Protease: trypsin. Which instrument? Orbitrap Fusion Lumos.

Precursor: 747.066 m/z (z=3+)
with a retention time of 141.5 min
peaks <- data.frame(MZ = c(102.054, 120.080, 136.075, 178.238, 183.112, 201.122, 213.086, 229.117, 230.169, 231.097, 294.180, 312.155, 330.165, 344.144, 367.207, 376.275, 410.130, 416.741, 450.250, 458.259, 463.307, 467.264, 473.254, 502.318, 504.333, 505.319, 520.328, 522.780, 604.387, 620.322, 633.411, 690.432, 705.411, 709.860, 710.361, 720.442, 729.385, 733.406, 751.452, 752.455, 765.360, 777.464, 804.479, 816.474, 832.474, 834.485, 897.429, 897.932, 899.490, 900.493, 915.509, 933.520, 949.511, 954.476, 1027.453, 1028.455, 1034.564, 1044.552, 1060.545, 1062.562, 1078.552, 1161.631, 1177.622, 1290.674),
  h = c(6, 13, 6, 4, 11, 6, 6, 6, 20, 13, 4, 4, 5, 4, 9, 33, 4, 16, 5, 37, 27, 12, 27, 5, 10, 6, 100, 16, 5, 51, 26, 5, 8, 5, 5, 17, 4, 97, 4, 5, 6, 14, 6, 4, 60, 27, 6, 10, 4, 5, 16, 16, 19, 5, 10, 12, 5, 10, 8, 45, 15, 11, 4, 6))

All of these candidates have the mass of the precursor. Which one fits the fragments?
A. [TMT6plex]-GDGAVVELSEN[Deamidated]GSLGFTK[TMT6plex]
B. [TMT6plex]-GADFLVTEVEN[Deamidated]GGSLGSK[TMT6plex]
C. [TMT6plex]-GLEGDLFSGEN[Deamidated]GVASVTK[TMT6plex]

Best fit: B
Matched b and y ions: 1 for A, 18 for B and 1 for C.

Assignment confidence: near certain, 99%
Peaks accounted for: y1 376.275, y2 463.307, y3 520.328, y4 633.411, y5 720.442, y6 777.464, y7 834.485, y8 949.511, y9 1078.552, y10 1177.622, b3 473.254, b4 620.322, b5 733.406, b6 832.474, b7 933.520, b8 1062.562, b9 1161.631, b10 1290.674, y3-H2O 502.318, y7-H2O 816.474, y9-H2O 1060.545, b7-H2O 915.509, b8-H2O 1044.552, a5 705.411, a6 804.479, a8 1034.564, int. VT-H2O 183.112, int. VT 201.122, int. TE-H2O 213.086, int. EV 229.117, int. TE 231.097, int. VTE-H2O 312.155, int. VTE 330.165, int. VEN[Deamidated] 344.144, Imm-E 102.054, Imm-F 120.080, whole tag 230.169